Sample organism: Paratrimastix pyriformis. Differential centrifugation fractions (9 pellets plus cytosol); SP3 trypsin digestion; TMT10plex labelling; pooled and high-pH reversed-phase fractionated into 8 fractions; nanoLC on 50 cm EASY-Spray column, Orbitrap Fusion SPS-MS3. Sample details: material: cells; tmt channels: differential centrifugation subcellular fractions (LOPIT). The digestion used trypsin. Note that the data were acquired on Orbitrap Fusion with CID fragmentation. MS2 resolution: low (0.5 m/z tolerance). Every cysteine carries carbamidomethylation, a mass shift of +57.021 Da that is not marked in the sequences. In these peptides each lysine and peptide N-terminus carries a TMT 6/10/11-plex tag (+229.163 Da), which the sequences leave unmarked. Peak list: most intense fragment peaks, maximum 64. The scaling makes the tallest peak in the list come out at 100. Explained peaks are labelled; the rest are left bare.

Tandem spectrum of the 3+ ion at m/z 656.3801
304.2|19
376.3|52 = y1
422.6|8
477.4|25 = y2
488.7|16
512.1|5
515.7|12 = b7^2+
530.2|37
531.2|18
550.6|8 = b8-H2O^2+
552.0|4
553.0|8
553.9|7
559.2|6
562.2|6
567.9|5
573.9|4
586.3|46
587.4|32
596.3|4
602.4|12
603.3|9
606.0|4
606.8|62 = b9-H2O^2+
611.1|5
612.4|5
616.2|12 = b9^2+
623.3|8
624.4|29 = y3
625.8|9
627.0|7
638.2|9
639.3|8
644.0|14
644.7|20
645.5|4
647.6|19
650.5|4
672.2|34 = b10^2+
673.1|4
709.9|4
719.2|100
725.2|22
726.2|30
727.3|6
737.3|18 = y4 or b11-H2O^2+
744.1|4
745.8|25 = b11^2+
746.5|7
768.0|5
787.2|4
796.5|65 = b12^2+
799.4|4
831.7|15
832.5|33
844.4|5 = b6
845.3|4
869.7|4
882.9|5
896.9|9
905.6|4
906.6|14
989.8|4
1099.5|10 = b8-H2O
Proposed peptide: SIVDAEWSIIFTK (prob. 0.99)
Mods: only the fixed ones | Elemental formula: C87[13C]8H149N17[15N]2O25 | Calculated monoisotopic mass: 1966.1181 Da | Precursor mass error: +0.2 ppm | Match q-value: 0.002 | Measured neutral mass: 1966.118 Da